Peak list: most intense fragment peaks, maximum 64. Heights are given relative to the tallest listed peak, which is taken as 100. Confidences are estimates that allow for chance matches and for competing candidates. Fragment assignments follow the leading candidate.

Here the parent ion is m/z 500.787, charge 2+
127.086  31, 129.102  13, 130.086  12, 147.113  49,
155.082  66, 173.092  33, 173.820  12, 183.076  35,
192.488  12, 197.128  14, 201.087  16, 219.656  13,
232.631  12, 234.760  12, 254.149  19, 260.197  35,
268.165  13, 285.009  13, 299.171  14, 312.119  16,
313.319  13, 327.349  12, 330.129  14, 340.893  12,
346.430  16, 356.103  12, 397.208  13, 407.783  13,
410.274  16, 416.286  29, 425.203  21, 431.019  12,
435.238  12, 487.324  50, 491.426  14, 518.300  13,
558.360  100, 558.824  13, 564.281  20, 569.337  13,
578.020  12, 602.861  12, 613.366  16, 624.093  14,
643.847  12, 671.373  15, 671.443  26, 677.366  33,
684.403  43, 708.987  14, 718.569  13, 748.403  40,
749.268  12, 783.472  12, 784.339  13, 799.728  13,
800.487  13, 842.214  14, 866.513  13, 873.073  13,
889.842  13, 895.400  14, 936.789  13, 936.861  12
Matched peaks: 147.113: y1 | 260.197: y2 | 416.286: y4 | 487.324: y5 | 558.360: y6 | 671.443: y7 | 800.487: y8 | 201.087: b2 | 330.129: b3 | 129.102: y1-H2O | 130.086: y1-NH3 | 183.076: b2-H2O | 312.119: b3-H2O | 425.203: b4-H2O | 173.092: a2 | 299.171: internal AAGV
Match: EAEIAAGVLK
ID confidence: 99%
Alternatives: none
PTMs: none
Intensity explained: 38%
Bonds covered: 7 of 9
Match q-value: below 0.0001
From protein: tRNA (guanine(26)-N(2))-dimethyltransferase (CHLRE_10g422000v5, A0A2K3D992)
Stretches of unproven order: E1-A2, G7-V8

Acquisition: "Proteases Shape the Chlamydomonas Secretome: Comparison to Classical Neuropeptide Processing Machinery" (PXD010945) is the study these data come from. The sample comes from Chlamydomonas reinhardtii. Sample details: material: soluble secretome of mating gametes; extract: SDS-PAGE gel slice, tryptic digest. The digesting enzyme was trypsin. For these measurements the instrument was Orbitrap Fusion.